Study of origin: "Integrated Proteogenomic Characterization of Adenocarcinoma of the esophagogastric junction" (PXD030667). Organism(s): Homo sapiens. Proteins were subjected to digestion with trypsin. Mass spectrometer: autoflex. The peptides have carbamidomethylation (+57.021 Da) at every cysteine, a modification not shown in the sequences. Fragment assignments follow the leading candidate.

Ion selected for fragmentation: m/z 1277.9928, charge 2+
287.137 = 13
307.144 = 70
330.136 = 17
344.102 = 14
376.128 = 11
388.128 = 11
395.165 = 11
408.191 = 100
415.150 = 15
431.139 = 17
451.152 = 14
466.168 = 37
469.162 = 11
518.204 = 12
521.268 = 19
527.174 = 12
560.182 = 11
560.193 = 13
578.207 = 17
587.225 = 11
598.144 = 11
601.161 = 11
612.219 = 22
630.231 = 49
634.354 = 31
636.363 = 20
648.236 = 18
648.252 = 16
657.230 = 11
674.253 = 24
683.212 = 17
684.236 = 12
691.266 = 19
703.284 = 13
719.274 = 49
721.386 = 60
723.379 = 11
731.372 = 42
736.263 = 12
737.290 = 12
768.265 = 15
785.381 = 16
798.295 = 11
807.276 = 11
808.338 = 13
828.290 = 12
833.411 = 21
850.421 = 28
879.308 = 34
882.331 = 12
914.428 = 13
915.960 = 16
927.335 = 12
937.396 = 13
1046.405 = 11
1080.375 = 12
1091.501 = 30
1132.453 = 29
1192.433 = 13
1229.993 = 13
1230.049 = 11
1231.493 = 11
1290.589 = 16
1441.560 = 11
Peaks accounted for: 408.191 [y3], 307.144 [y2], 721.386 [y6], 630.231 [b7-H2O], 719.274 [b8], 879.308 [b9], 634.354 [y5], 1091.501 [y10-H3PO4], 1132.453 [y9], 850.421 [y7], 833.411 [y7-NH3], 521.268 [y4], 648.236 [b7], 431.139 [b5-H2O], 1290.589 [y12-H3PO4], 344.102 [b4-H2O], 1080.375 [b11], 376.128 [internal CSQ], 560.182 [b6-NH3]
Putative peptide: GGSCSQAACSNSAQGS(+79.97)DESLITCK - 0.98
Modifications: phosphorylation on S16
Chemical formula: C93H156N31O45PS3
Precursor mass error: -2.4 ppm
Backbone bonds with an ion: 11 of 23
From protein: HLA class I histocompatibility antigen, C alpha chain (HLA-C, P10321)
Location: 342-365
Taxon: Homo sapiens
Observed mass: 2553.971 Da
Residues whose order the peaks leave open: G1-A7, S10-N11, S12-G15, S16-D17, C23-K24